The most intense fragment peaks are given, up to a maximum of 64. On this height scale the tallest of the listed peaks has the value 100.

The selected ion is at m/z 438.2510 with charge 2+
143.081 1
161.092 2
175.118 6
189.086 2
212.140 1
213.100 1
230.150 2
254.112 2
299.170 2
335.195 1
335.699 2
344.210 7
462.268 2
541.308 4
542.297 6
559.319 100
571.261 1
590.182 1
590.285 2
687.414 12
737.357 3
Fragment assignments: [(175.118, "y1"), (462.268, "y4"), (559.319, "y5"), (687.414, "y6"), (344.210, "y6++"), (189.086, "b2"), (541.308, "y5-H2O"), (542.297, "y5-NH3"), (335.699, "y6-NH3++"), (299.170, "b3-H2O"), (161.092, "a2"), (212.140, "TK-H2O internal"), (230.150, "TK internal")]
ID: STKPSSLR (secure, 99%)
Mods: none; Formula: C36H66N12O13; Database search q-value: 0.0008; Precursor neutral mass: 874.487 Da

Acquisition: The sample was prepared from Arabidopsis thaliana. The peptides come from proteins digested with trypsin.